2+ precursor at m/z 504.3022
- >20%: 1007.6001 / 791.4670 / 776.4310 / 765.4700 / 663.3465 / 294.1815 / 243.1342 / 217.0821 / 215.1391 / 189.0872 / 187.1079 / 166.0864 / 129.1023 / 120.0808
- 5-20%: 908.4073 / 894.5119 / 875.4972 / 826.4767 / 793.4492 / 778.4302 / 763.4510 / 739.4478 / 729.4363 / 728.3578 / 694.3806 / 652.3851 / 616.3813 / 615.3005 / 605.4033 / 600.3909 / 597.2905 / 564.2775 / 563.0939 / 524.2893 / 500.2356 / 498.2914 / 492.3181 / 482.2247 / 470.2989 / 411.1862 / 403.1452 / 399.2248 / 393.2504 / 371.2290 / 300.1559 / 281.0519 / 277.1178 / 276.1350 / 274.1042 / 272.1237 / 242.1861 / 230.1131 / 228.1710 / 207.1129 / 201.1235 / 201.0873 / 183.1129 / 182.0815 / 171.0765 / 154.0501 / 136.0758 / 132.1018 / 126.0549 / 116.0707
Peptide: IELKVMKF 99%
Theoretical neutral mass: 1006.5885 Da
Matched intensity: 29%
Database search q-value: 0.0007
From protein: U2 snRNP-associated SURP motif-containing protein (U2SURP, O15042)
Position in protein: 847-854
Organism: Homo sapiens
Precursor neutral mass: 1006.590 Da
Order not shown by the fragments: V5-M6
Ions assigned:
- imm F, 120.0808
- precursor, 1007.6001
- y2, 294.1815
- y1, 166.0864
- y6, 765.4700
- a2, 215.1391
- b2, 243.1342
- y7, 894.5119
- internal ELKV, 470.2989
- y4, 524.2893
- y5, 652.3851
- internal ELK, 371.2290
Further peaks fit a co-eluting peptide: SEGELVVKF (2+, m/z 504.27): b2 217.0821, b3 274.1042, y3 393.2504, b4 403.1452, y4 492.3181, y5 605.4033, b6 615.3005, y7 791.4670

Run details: Sample origin: Homo sapiens. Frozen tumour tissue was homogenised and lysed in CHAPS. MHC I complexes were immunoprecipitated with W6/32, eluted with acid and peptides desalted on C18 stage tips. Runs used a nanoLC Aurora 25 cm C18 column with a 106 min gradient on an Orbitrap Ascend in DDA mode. Protease: none. For these measurements the instrument was Orbitrap Ascend.